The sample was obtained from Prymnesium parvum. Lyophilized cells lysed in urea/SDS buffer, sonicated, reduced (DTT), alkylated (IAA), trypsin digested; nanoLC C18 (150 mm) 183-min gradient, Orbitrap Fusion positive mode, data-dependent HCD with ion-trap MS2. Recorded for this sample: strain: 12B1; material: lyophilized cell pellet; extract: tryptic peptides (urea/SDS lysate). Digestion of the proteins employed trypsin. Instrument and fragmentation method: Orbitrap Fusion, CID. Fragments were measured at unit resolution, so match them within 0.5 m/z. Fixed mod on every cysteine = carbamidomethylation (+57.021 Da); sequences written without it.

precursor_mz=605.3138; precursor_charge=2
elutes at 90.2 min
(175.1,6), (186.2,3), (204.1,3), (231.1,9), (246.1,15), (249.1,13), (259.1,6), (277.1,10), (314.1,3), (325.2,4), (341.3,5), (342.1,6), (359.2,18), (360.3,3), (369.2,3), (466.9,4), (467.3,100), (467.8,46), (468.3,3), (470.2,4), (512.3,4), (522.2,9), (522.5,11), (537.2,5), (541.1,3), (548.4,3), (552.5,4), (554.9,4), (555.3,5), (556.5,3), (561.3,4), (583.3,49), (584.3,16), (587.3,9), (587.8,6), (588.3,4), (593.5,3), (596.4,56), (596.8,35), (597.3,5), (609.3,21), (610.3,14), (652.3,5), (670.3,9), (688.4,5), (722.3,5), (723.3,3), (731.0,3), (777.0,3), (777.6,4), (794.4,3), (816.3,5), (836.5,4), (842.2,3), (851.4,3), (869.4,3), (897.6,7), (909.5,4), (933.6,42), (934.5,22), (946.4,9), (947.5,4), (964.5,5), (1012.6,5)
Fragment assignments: 175.1 y(1), 246.1 y(2), 249.1 a(2), 259.1 b(2)-H2O, 277.1 b(2), 341.3 y(3)-H2O, 342.1 y(3)-NH3, 359.2 y(3), 360.3 y(3) 13C, 467.3 y(8)^2, 470.2 b(4)-H2O, 522.5 y(4), 583.3 b(5)-H2O, 596.4 p-H2O^2, 609.3 y(5), 670.3 b(6)-H2O, 688.4 b(6), 722.3 y(6), 723.3 y(6) 13C, 836.5 y(7), 851.4 b(7), 933.6 y(8), 934.5 y(8) 13C, 946.4 b(8)-H2O, 964.5 b(8)
Putative IDs:
1. EFPNLSYIAR 99%
Mods: none | Molecular formula: C56H84N14O16 | Theoretical neutral mass: 1208.6190 Da | Intensity explained: 62% | Backbone bonds with an ion: 8 of 9 | Protein: Peptidyl-prolyl cis-trans isomerase (AB1Y20_011971, A0AB34IMU9) | Protein's organism: Prymnesium parvum | Observed mass: 1208.613 Da